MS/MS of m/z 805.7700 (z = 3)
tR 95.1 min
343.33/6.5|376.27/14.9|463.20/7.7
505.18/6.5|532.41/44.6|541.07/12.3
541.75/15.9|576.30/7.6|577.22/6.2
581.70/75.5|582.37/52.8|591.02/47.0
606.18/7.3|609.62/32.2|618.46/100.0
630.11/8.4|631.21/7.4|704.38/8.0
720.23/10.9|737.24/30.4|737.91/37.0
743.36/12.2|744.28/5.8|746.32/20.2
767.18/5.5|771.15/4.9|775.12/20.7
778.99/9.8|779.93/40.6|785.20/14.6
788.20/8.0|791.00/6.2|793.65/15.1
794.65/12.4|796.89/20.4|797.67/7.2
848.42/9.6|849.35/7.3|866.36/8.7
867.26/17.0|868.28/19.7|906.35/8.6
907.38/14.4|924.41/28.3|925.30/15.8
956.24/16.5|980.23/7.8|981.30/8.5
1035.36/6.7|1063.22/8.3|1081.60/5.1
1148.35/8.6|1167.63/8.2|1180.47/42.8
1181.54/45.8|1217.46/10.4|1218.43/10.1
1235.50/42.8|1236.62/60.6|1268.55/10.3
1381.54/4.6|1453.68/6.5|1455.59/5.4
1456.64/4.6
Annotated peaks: 376.27 (y1), 505.18 (y2), 606.18 (y3), 720.23 (y4), 867.26 (y5), 924.41 (y6), 1235.50 (y9), 618.46 (y9^2+), 767.18 (b4), 866.36 (b5), 980.23 (b6), 1081.60 (b7), 1180.47 (b8), 591.02 (b8^2+), 746.32 (b11^2+), 956.24 (b15^2+), 906.35 (y6-H2O), 907.38 (y6-NH3), 581.70 (b8-H2O^2+), 630.11 (b9-H2O^2+), 737.24 (b11-H2O^2+), 463.20 (a2), 775.12 (b12^2+ or y12^2+), 848.42 (b13^2+ or b5-H2O), 925.30 (y6 M+1)
Putative peptide: (+229.16)-FNEFVNTVPTIGFNTEK(+229.16), 99%
PTMs: a TMT 6/10/11-plex tag on the N-terminus and a TMT 6/10/11-plex tag on K17
Error: -0.2 ppm
Intensity explained: 48%
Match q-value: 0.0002
Neutral mass: 2414.288 Da

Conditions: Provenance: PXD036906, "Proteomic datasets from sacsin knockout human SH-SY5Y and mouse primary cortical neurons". This sample is of Mus musculus origin. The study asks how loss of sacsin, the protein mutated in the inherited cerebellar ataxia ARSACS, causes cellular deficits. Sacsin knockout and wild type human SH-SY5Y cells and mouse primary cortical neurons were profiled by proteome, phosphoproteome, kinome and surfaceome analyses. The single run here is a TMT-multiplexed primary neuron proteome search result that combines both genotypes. Protease used: trypsin. Ion dissociation was performed by CID. MS2 resolution: low (0.5 m/z tolerance).